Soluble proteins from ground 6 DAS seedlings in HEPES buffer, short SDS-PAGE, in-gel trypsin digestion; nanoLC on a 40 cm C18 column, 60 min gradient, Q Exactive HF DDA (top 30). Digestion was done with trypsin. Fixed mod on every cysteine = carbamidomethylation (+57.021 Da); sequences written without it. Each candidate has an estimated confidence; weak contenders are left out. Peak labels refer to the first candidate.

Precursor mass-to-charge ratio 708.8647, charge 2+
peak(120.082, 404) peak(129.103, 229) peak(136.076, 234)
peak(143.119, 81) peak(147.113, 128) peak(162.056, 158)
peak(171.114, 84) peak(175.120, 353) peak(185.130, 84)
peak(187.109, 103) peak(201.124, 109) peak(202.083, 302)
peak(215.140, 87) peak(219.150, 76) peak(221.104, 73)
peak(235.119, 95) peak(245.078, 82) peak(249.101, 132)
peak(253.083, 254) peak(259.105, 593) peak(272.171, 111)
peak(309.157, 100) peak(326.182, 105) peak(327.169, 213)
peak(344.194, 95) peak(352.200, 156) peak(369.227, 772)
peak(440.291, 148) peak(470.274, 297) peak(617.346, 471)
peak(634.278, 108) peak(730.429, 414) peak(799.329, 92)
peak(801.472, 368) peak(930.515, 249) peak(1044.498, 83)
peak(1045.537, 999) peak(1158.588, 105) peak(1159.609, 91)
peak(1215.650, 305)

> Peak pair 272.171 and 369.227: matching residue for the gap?
The two peaks differ by 97.056; this matches proline (P), residue mass 97.053.

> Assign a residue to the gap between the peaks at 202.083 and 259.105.
The distance between the peaks is 57.022, which fits the residue mass of glycine (G), 57.021.

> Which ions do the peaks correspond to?
175.120,y1 +R
272.171,y2 +P
369.227,y3 +P
470.274,y4 +T
617.346,y5 +F
730.429,y6 +L
801.472,y7 +A
930.515,y8 +E
1045.537,y9 +D
1215.650,y11 +GI
202.083,b2 +SN
259.105,b3 +G
352.200,y3-NH3
143.119,internal GI-CO
171.114,internal GI
185.130,internal AL
245.078,internal DE
120.082,immonium F

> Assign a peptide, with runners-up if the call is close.
SNGIDEALFTPPR (confident)